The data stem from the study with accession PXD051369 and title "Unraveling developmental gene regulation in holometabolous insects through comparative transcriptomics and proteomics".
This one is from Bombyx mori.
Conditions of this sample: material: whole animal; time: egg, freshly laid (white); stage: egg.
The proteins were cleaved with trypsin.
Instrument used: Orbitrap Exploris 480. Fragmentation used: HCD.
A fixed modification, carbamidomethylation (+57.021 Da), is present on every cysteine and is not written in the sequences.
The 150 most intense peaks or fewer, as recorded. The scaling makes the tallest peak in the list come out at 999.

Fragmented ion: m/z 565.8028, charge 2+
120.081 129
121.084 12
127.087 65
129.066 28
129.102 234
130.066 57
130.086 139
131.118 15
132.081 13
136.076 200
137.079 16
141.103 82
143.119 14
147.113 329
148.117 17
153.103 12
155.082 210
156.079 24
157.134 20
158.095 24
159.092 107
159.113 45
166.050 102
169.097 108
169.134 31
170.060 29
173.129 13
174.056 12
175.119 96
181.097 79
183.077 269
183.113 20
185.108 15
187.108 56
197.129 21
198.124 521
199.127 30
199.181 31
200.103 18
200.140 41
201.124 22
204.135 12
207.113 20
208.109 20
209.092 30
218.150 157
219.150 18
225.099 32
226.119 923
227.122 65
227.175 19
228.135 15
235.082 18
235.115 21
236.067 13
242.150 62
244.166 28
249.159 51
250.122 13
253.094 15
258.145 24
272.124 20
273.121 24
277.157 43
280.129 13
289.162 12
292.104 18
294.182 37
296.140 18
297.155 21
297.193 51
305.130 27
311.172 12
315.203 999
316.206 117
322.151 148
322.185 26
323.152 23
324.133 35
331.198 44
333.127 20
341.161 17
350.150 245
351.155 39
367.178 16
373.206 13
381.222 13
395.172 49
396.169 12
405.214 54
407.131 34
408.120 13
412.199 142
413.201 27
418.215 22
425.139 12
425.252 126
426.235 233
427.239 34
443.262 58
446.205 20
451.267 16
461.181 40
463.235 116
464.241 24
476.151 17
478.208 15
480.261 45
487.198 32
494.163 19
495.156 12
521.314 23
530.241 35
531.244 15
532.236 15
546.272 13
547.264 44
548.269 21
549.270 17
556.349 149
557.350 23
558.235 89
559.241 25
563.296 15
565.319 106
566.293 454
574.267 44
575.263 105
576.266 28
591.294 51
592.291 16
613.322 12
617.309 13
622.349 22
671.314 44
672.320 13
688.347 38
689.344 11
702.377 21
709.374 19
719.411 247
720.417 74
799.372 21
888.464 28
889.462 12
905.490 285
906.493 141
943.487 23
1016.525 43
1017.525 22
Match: (+26.02)-AQWYLQPAK
Posterior probability: 0.85
Other contenders: nothing close
Mods: an acetaldehyde adduct on the N-terminus; Calculated mass: 1129.5920 Da; Explained intensity: 68%; Cleavages seen: 7 of 8; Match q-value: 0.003; Neutral mass: 1129.591 Da; Stretches of unproven order: A1-Q2
Peak assignments: y1 147.11 | y2 218.15 | y3 315.20 | y4 443.26 | y5 556.35 | y6 719.41 | y7 905.49 | b2 226.12 | b3 412.20 | b4 575.26 | b5 688.35 | y1-H2O 129.10 | y1-NH3 130.09 | y2-H2O 200.14 | y2-NH3 201.12 | y3-H2O 297.19 | y4-H2O 425.25 | y4-NH3 426.24 | y6-NH3 702.38 | y7-NH3 888.46 | y8-NH3 1016.53 | b2-H2O 208.11 | b2-NH3 209.09 | b3-NH3 395.17 | b4-NH3 558.24 | b5-NH3 671.31 | b6-NH3 799.37 | a2 198.12 | a4 547.26 | PA-CO internal 141.10 | PA internal 169.10 | LQ internal 242.15 | YL-CO internal 249.16 | YL internal 277.16 | QPA internal 297.16 | WY internal 350.15 | YLQ internal 405.21 | WYL internal 463.24 | QWY internal 478.21 | QWYL internal 591.29 | Imm-Y 136.08 | Imm-W 159.09 | Imm-Y isotope 137.08 | y1 isotope 148.12 | a2 isotope 199.13 | b2 isotope 227.12 | y3 isotope 316.21 | WY internal isotope 351.16 | b3 isotope 413.20 | y4-NH3 isotope 427.24 | WYL internal isotope 464.24 | a4 isotope 548.27 | y5 isotope 557.35 | b4-NH3 isotope 559.24 | b4 isotope 576.27 | b5-NH3 isotope 672.32 | y6 isotope 720.42 | y7-NH3 isotope 889.46 | y7 isotope 906.49 | y8-NH3 isotope 1017.53